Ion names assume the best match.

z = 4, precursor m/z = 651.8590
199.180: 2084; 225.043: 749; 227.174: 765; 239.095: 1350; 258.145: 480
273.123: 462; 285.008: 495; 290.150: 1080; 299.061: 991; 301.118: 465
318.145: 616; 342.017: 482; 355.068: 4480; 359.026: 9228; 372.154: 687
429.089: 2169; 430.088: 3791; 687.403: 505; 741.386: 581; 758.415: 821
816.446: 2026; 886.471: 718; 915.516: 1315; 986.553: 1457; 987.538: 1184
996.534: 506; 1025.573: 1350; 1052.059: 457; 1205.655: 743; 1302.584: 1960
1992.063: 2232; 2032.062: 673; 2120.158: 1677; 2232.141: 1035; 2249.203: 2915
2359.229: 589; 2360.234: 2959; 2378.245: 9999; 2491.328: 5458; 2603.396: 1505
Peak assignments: 199.180 is a2, 227.174 is b2, 258.145 is y2-H2O, 987.538 is y17-H2O²⁺, 996.534 is y17²⁺, 1992.063 is y17, 2120.158 is y18, 2249.203 is y19, 2360.234 is y20-H2O, 2378.245 is y20, 2491.328 is y21
Rank 1: IIEEKPHLRPEDRDVLGFLAEK (60%)

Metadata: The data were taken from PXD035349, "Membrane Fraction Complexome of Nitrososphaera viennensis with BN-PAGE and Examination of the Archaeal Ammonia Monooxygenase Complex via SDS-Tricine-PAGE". Sample from Nitrososphaera viennensis EN76. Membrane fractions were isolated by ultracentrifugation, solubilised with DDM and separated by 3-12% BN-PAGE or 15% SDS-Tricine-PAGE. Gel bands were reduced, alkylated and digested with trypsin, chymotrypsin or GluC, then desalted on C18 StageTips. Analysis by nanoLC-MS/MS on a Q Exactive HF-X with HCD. Sample conditions: strain: EN76; material: membrane fraction; medium: freshwater medium with ammonium chloride and pyruvate; setting: continuous bioreactor culture; extract: n-dodecyl-beta-D-maltoside solubilised membrane proteins, gel bands. Digested with trypsin. Where isotope peaks gave a fragment's charge, it was converted to its singly charged m/z.